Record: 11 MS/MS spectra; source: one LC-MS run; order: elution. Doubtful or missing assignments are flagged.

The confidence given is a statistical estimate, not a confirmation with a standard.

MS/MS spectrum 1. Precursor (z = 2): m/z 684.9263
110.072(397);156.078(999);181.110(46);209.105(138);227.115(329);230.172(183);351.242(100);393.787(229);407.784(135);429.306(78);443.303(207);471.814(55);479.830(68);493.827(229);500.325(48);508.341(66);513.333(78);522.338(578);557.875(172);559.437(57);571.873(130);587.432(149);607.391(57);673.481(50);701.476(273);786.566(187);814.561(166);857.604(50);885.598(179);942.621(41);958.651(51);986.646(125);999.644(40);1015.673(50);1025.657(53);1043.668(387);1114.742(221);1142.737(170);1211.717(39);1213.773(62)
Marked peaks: 110.072 immonium H | 156.078 y1+ | 209.105 y2-H2O+ | 227.115 y2+ | 230.172 cleaved tag | 443.303 b4++ | 493.827 b5++ | 513.333 b6-H2O++ | 522.338 b6++ | 559.437 a1+ | 571.873 b7++ | 587.432 b1+ | 607.391 b8++ | 673.481 a2+ | 701.476 b2+ | 786.566 a3+ | 814.561 b3+ | 857.604 a4+ | 885.598 b4+ | 958.651 a5+ | 986.646 b5+ | 1015.673 a6+ | 1025.657 b6-H2O+ | 1043.668 b6+ | 1114.742 a7+ | 1142.737 b7+ | 1213.773 b8+
ID: (tmt)-K(tmt)NIATGVAH 0.99
Modified residues: a TMT 6/10/11-plex tag on the N-terminus and a TMT 6/10/11-plex tag on K1 | Mass error: +6.5 ppm | Bond coverage: 8 of 8 | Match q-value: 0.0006 | Species: Desulfitobacterium hafniense | Termini: one end was not made by the enzyme

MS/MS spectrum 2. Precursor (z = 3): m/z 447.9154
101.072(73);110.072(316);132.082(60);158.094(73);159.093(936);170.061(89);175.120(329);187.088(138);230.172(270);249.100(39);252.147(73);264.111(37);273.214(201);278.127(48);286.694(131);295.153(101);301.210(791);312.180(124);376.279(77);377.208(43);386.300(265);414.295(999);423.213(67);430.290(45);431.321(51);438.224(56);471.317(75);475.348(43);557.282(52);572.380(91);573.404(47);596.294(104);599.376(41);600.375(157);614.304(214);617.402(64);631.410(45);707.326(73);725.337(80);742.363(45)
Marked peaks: -
ID: unassigned

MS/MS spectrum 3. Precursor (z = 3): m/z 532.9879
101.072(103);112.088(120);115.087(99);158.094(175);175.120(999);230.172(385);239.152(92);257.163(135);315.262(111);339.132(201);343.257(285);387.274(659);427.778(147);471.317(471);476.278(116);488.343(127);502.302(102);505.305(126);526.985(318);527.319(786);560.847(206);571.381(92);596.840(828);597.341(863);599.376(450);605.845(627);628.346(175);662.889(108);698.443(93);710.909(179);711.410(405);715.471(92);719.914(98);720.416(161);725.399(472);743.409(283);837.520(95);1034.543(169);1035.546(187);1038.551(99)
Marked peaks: 101.072 immonium Q | 112.088 immonium R-NH3 | 158.094 y1-NH3+ | 175.120 y1+ | 230.172 cleaved tag | 257.163 y2-NH3+ | 315.262 a1+ | 343.257 b1+ | 387.274 y3+ | 427.778 b5++ | 471.317 b2+ | 502.302 y4+ | 526.985 prec-H2O+++ | 571.381 a3+ | 596.840 b8-H2O++ | 597.341 b8-H2O++ isotope | 599.376 b3+ | 605.845 b8++ | 698.443 b4+ | 725.399 y6-H2O+ | 743.409 y6+ | 837.520 b5-NH3+
ID: (tmt)-LQQVRP(ox)QDIVR 0.70; something else 0.30

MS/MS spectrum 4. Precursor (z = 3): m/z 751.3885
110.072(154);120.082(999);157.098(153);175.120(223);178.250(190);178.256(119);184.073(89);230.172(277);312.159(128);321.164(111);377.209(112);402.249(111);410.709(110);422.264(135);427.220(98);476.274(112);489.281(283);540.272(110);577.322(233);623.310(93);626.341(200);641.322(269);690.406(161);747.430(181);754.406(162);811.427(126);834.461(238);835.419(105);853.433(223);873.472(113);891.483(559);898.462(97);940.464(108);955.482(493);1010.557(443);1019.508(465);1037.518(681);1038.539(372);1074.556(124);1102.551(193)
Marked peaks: 110.072 immonium H | 120.082 immonium F | 175.120 y1+ | 230.172 cleaved tag | 377.209 b1+ | 402.249 y4+ | 427.220 y8++ | 476.274 b2-CH4SO+ | 489.281 y5+ | 540.272 b2+ | 577.322 b3-CH4SO+ | 623.310 b3-H2O+ | 626.341 y6+ | 641.322 b3+ | 690.406 b4-CH4SO+ | 747.430 b5-CH4SO+ | 754.406 b4+ | 811.427 b5+ | 834.461 b6-CH4SO+ | 835.419 y8-H2O+ | 853.433 y8+ | 891.483 b7-CH4SO+ | 898.462 b6+ | 940.464 y9+ | 955.482 b7+ | 1019.508 y10-H2O+ | 1037.518 y10+ | 1074.556 a8+ | 1102.551 b8+
ID: (tmt)-M(ox)YTLGSGFIPSP(ox)NHSGGLR 0.70; something else 0.30

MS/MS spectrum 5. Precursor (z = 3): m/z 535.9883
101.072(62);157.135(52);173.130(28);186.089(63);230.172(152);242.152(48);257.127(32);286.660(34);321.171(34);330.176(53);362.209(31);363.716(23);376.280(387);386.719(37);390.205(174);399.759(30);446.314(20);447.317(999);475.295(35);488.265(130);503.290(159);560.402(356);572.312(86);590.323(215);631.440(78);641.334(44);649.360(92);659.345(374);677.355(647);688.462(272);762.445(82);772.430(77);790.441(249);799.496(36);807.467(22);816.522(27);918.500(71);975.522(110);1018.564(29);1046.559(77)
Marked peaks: 101.072 immonium Q | 186.089 int. QG | 230.172 cleaved tag | 242.152 int. LQ | 257.127 int. QGA | 362.209 a1+ | 376.280 y1+ | 390.205 b1+ | 447.317 y2+ | 475.295 a2+ | 503.290 b2+ | 560.402 y3+ | 572.312 b3-H2O+ | 590.323 b3+ | 631.440 y4+ | 649.360 a4+ | 659.345 b4-H2O+ | 677.355 b4+ | 688.462 y5+ | 762.445 a5+ | 772.430 b5-H2O+ | 790.441 b5+ | 799.496 y6-NH3+ | 816.522 y6+ | 918.500 b6+ | 975.522 b7+ | 1018.564 a8+ | 1046.559 b8+
ID: (tmt)-C(cam)LSSLQGAIAK(tmt) 0.99
Modified residues: a TMT 6/10/11-plex tag on the N-terminus, carbamidomethylation on C1 and a TMT 6/10/11-plex tag on K11 | Mass error: +6.5 ppm | Bond coverage: 10 of 10 | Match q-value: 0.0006 | Species: Desulfitobacterium hafniense | Termini: one end was not made by the enzyme

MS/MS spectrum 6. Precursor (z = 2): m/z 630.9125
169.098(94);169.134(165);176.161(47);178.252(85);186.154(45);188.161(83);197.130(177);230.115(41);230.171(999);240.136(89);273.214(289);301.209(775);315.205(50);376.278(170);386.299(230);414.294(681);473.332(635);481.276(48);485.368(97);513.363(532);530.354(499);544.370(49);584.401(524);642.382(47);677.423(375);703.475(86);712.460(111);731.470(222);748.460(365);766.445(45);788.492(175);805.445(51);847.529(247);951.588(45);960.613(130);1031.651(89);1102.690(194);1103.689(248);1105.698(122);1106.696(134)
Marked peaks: 230.171 cleaved tag | 273.214 a1+ | 301.209 b1+ | 376.278 y1+ | 386.299 a2+ | 414.294 b2+ | 473.332 y2+ | 485.368 a3+ | 513.363 b3+ | 530.354 y3+ | 584.401 b4+ | 677.423 y4+ | 703.475 a5+ | 731.470 b5+ | 748.460 y5+ | 788.492 b6+ | 847.529 y6+ | 960.613 y7+
ID: (tmt)-AIVAFGPK(tmt) 0.99
Modified residues: a TMT 6/10/11-plex tag on the N-terminus and a TMT 6/10/11-plex tag on K8 | Mass error: +7.7 ppm | Bond coverage: 7 of 7 | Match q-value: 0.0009 | Species: Desulfitobacterium hafniense | Termini: one end was not made by the enzyme

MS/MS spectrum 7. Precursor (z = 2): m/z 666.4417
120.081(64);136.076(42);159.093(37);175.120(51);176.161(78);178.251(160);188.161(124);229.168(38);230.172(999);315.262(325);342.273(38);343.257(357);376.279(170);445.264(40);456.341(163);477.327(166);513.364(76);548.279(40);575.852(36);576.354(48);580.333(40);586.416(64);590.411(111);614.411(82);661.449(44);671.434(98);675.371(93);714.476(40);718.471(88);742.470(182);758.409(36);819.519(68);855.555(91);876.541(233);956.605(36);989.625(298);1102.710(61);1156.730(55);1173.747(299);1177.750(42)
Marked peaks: 230.172 cleaved tag | 315.262 a1+ | 343.257 b1+ | 376.279 y1+ | 456.341 b2+ | 477.327 y2+ | 513.364 b3+ | 586.416 a4+ | 590.411 y3+ | 614.411 b4+ | 661.449 y4+ | 671.434 b5+ | 714.476 a6+ | 718.471 y5+ | 742.470 b6+ | 819.519 y6+ | 855.555 b7+ | 876.541 y7+ | 956.605 b8+ | 989.625 y8+
ID: (tmt)-ILGTGALTK(tmt) 0.75; something else 0.25

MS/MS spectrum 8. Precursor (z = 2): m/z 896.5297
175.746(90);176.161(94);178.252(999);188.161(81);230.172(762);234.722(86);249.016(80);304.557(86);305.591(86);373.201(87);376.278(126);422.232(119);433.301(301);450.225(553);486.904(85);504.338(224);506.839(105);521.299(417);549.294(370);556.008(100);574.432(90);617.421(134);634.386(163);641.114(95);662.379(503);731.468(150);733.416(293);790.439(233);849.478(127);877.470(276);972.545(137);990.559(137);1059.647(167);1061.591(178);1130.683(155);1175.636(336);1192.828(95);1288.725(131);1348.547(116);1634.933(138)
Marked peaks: 230.172 cleaved tag | 376.278 y1+ | 422.232 a2+ | 433.301 y2+ | 450.225 b2+ | 504.338 y3+ | 521.299 a3+ | 549.294 b3+ | 617.421 y4+ | 634.386 a4+ | 662.379 b4+ | 731.468 y5+ | 733.416 b5+ | 790.439 b6+ | 849.478 a7+ | 877.470 b7+ | 972.545 b8-H2O+ | 990.559 b8+ | 1059.647 y9+ | 1061.591 b9+ | 1130.683 y10+ | 1175.636 b10+ | 1288.725 b11+
ID: (tmt)-GM(diox)VIAGSLANLAGK(tmt) 0.90
Modified residues: a TMT 6/10/11-plex tag on the N-terminus, dioxidation on M2 and a TMT 6/10/11-plex tag on K14 | Mass error: +6.6 ppm | Bond coverage: 12 of 13 | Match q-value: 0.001 | Species: Desulfitobacterium hafniense

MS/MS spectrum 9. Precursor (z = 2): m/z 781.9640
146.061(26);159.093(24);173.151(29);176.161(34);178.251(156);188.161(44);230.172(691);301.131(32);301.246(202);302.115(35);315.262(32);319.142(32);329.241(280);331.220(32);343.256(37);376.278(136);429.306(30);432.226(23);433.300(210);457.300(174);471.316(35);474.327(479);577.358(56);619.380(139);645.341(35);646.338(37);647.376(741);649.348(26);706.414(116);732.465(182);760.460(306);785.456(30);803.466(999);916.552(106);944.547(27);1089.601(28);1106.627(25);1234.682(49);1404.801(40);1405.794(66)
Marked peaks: 159.093 immonium W | 230.172 cleaved tag | 301.246 a1+ | 319.142 int. QW(kyn) | 329.241 b1+ | 376.278 y1+ | 429.306 a2+ | 432.226 int. QW(kyn)I | 433.300 y2+ | 457.300 b2+ | 619.380 y3+ | 647.376 b3+ | 706.414 y4+ | 732.465 a4+ | 760.460 b4+ | 785.456 y5-H2O+ | 803.466 y5+ | 916.552 y6+ | 944.547 b6+ | 1089.601 y7-NH3+ | 1106.627 y7+ | 1234.682 y8+
ID: (tmt)-VQW(kyn)IPSWGK(tmt) 0.90
Modified residues: a TMT 6/10/11-plex tag on the N-terminus, oxidation to kynurenine on W3 and a TMT 6/10/11-plex tag on K9 | Mass error: +7.2 ppm | Bond coverage: 8 of 8 | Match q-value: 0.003 | Species: Desulfitobacterium hafniense

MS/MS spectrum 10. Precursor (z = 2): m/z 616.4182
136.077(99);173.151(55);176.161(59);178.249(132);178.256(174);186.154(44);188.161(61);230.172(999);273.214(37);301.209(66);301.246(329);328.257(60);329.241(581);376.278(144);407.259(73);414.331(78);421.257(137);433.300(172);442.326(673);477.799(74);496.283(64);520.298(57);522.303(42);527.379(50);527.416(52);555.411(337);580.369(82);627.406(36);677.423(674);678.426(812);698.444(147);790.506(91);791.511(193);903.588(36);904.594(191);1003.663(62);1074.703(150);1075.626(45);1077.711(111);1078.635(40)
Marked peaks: 230.172 cleaved tag | 301.246 a1+ | 329.241 b1+ | 376.278 y1+ | 414.331 a2+ | 433.300 y2+ | 442.326 b2+ | 527.416 a3+ | 555.411 b3+ | 580.369 y3+ | 677.423 y4+ | 790.506 y5+ | 903.588 y6+
ID: (tmt)-VLLPFGK(tmt) 0.99
Modified residues: a TMT 6/10/11-plex tag on the N-terminus and a TMT 6/10/11-plex tag on K7 | Mass error: +9.1 ppm | Bond coverage: 6 of 6 | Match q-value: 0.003 | Species: Desulfitobacterium hafniense | Termini: one end was not made by the enzyme

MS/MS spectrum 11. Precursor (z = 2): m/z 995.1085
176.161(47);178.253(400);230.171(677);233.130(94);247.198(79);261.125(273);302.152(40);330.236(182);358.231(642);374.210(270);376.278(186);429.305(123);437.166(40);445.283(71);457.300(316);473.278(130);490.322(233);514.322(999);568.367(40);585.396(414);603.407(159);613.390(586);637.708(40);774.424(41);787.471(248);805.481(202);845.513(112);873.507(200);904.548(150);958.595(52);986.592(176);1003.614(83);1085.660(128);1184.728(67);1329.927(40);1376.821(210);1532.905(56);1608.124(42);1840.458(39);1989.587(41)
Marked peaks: 230.171 cleaved tag | 233.130 int. PY-CO | 261.125 int. PY | 302.152 int. VW(ox) | 330.236 a1+ | 358.231 b1+ | 374.210 int. PYI | 376.278 y1+ | 429.305 a2+ | 457.300 b2+ | 473.278 int. VPYI | 490.322 y2+ | 514.322 b3+ | 585.396 y3-H2O+ | 603.407 y3+ | 613.390 b4+ | 774.424 int. PYIVVW(ox) | 787.471 y4-H2O+ | 805.481 y4+ | 845.513 a6+ | 873.507 b6+ | 904.548 y5+ | 958.595 a7+ | 986.592 b7+ | 1003.614 y6+ | 1085.660 b8+ | 1184.728 b9+ | 1376.821 y9+ | 1532.905 y11+
ID: (tmt)-QVGVPYIVVW(ox)LNK(tmt) 0.90
Modified residues: a TMT 6/10/11-plex tag on the N-terminus, oxidation on W10 and a TMT 6/10/11-plex tag on K13 | Mass error: +8.0 ppm | Bond coverage: 11 of 12 | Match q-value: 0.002 | Species: Desulfitobacterium hafniense

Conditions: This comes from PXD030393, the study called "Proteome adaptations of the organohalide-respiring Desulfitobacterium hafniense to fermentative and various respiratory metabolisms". The sample originates from Desulfitobacterium hafniense DCB-2. Recorded for this sample: strain: DCB-2; material: cells; extract: OFF-Gel peptide fraction; fraction: 12. The digest was prepared with trypsin. Spectra from Orbitrap Fusion Lumos, fragmentation method HCD.